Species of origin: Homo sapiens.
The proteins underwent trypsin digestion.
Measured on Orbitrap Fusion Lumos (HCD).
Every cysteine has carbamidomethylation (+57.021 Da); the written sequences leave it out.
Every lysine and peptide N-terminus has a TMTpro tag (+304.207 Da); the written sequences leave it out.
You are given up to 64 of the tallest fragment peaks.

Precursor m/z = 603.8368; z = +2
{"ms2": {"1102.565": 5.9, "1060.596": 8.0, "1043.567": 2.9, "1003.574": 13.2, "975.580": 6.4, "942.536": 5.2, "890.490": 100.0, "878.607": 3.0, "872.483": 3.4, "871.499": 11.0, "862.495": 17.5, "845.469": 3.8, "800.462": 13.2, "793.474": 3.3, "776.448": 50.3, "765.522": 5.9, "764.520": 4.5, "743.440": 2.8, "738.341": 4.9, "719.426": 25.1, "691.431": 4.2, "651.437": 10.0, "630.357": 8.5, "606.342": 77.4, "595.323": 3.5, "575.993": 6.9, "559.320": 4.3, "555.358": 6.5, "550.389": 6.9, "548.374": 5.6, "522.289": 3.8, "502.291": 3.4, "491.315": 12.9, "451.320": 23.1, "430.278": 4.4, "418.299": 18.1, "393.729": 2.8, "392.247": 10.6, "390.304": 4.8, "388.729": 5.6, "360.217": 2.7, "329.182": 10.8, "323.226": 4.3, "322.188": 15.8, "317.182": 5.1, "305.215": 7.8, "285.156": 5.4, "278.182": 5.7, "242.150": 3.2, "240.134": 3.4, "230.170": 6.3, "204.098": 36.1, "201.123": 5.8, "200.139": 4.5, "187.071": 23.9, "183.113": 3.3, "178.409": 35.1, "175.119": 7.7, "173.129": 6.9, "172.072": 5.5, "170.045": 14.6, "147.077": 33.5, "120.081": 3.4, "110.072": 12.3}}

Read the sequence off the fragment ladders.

Converting the precursor at m/z 603.8368 (2+) to neutral mass gives 1205.659 Da.

In the y series, reading runs from the C-terminus and begins at water plus a proton (19.018):
y1 147.077: +128.059 = Q
y2 204.098: +57.021 = G
y3 317.182: +113.084 = L/I
Subtracting the last y ion from MH+: 889.48 = a gap (residues unknown)

The b ions, taken from the N-terminus, build up from a proton (1.007):
b1 392.247: +391.240 = S with the terminal +304.21
b2 491.315: +99.068 = V
b3 606.342: +115.027 = D
b4 719.426: +113.084 = L/I
b5 776.448: +57.022 = G
b6 890.490: +114.042 = N
b7 1003.574: +113.084 = L/I
b8 1060.596: +57.022 = G
Final b -> MH+ less water: 128.06 = Q

The peptide comes out as SVDLGNLGQ, calculated mass 1205.658 Da. These steps cannot tell L from I.

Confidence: 99%
What each peak is:
147.077 → y1
204.098 → y2
317.182 → y3
392.247 → b1
491.315 → b2
606.342 → b3
719.426 → b4
776.448 → b5
890.490 → b6
1003.574 → b7
1060.596 → b8
187.071 → y2-NH3
872.483 → b6-H2O
1043.567 → b8-NH3
691.431 → a4
862.495 → a6
975.580 → a7
595.323 → precursor-NH3++
172.072 → internal GN
285.156 → internal LGN
305.215 → intact tag